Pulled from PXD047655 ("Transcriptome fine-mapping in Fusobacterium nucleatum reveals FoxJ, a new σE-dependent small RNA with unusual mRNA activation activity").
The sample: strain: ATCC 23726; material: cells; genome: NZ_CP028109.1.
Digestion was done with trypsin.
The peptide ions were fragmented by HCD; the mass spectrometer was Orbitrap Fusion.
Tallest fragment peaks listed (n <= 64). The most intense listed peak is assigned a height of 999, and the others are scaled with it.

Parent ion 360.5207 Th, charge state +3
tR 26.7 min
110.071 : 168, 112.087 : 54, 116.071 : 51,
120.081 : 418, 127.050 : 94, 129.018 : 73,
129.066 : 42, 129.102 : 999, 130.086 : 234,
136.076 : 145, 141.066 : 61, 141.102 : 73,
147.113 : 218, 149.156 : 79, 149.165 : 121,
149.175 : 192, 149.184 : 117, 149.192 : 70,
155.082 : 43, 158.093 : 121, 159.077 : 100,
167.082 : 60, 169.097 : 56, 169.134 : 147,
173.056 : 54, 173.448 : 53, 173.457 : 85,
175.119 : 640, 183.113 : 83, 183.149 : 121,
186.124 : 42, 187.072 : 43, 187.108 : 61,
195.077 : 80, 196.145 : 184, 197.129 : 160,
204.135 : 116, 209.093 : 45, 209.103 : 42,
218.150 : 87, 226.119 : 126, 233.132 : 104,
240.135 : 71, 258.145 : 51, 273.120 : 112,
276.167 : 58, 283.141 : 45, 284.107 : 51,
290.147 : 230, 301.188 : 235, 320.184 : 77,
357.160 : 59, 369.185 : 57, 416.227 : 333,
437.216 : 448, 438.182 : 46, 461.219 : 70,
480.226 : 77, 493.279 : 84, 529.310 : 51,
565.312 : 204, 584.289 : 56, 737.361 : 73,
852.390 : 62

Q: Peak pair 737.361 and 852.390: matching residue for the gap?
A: Subtraction gives 115.029, which matches the residue mass of aspartate (D) (115.027).

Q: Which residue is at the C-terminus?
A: Arginine (R).

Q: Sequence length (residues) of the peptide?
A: The peptide is 9 residues long.

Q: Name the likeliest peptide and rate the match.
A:
* KVDGDKFDR (prob. 0.99)

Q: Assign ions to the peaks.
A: 112.087 -> imm R-NH3; 120.081 -> imm F; 158.093 -> y1-NH3; 175.119 -> y1; 273.120 -> y2-NH3; 290.147 -> y2; 369.185 -> y6++; 437.216 -> y3; 565.312 -> y4; 737.361 -> y6; 852.390 -> y7

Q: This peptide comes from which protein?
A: Putative septation protein SpoVG (spoVG, Q8RH88), residues 10 to 18.

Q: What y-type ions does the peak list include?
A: y1, y2, y3, y4, y6 and y7.

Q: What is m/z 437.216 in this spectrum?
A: Assignment for m/z 437.216: y3, i.e. the last 3 residues (FDR), charge 1+.

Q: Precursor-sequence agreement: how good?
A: The m/z calculates to 360.5209, so the error is -0.4 ppm.